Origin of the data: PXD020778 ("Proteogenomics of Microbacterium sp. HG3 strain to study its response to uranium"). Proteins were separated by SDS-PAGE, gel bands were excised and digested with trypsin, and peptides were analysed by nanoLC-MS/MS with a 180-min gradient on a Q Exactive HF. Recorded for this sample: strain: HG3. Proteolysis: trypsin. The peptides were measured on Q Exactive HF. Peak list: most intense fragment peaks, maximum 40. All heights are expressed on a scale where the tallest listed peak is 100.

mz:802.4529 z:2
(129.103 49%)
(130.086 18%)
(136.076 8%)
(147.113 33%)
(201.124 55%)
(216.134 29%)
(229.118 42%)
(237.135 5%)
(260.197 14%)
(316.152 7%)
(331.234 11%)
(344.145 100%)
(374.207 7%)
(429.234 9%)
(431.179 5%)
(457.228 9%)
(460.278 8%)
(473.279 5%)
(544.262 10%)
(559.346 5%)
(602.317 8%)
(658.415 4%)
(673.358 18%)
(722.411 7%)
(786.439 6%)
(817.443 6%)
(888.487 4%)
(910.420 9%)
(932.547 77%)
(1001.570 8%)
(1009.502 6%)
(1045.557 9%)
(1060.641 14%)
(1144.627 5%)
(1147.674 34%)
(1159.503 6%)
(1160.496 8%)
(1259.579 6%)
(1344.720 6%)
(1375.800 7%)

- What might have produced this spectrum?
  DLDISKPIYVEAIK
Confidence: almost certain, 99%
Alternatives: none close

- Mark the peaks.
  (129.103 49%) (y1-H2O)
(130.086 18%) (y1-NH3)
(136.076 8%) (Imm-Y)
(147.113 33%) (y1)
(201.124 55%) (a2)
(216.134 29%) (SK internal)
(229.118 42%) (b2)
(237.135 5%) (none)
(260.197 14%) (y2)
(316.152 7%) (a3)
(331.234 11%) (y3)
(344.145 100%) (b3)
(374.207 7%) (PIY internal)
(429.234 9%) (a4)
(431.179 5%) (none)
(457.228 9%) (b4)
(460.278 8%) (y4)
(473.279 5%) (PIYV internal)
(544.262 10%) (b5)
(559.346 5%) (y5)
(602.317 8%) (PIYVE internal)
(658.415 4%) (none)
(673.358 18%) (PIYVEA internal)
(722.411 7%) (y6)
(786.439 6%) (none)
(817.443 6%) (none)
(888.487 4%) (none)
(910.420 9%) (none)
(932.547 77%) (y8)
(1001.570 8%) (none)
(1009.502 6%) (none)
(1045.557 9%) (b9)
(1060.641 14%) (y9)
(1144.627 5%) (b10)
(1147.674 34%) (y10)
(1159.503 6%) (none)
(1160.496 8%) (none)
(1259.579 6%) (none)
(1344.720 6%) (none)
(1375.800 7%) (none)

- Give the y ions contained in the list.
  y1, y2, y3, y4, y5, y6, y8, y9 and y10.

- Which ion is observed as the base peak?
  The ion at m/z 344.145 is b3, corresponding to the first 3 residues (DLD), charge 1+.